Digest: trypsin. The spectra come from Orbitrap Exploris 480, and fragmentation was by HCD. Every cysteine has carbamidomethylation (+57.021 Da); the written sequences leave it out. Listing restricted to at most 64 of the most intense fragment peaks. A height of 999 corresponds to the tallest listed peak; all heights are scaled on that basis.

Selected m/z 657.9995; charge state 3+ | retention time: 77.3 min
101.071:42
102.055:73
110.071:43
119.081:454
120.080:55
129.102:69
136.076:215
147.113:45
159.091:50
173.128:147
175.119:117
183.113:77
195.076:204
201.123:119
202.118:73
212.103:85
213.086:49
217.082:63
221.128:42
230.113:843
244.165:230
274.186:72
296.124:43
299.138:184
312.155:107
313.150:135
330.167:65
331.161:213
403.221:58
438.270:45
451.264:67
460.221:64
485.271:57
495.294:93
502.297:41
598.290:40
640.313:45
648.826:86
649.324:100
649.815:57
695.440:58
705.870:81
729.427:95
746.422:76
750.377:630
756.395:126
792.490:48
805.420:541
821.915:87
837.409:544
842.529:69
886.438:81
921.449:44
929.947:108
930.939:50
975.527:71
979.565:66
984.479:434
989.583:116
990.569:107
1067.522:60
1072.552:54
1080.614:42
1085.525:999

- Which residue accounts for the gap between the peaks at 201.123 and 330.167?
  The spacing of 129.044 matches glutamate (E), whose residue mass is 129.043.

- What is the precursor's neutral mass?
  The m/z less the proton mass (1.00728), all multiplied by 3, is 1970.977 Da.

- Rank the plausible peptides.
  LSEMTNSETHLNIVEVR
Posterior probability: 99%

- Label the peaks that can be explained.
  a2: 173.128
y13++: 756.395
b2: 201.123
y1: 175.119
y16++: 929.947
b3-H2O: 312.155
y6: 729.427
y14++: 821.915
y12++: 705.870
y15++: 886.438
b2-H2O: 183.113
Imm-E: 102.055
y3++: 202.118
y2: 274.186
y8: 979.565
b3: 330.167
y4-NH3: 485.271
y16-NH3++: 921.449
Imm-H: 110.071
y9: 1080.614
y4: 502.297

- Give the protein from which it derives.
  Small ribosomal subunit protein uS3 (rpsC, Q1MID5, Rhizobium johnstonii), residues 91 to 107.

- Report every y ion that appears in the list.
  y1, y2, y3, y4, y6, y8, y9, y12, y13, y14, y15 and y16.

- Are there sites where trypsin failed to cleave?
  Zero missed sites.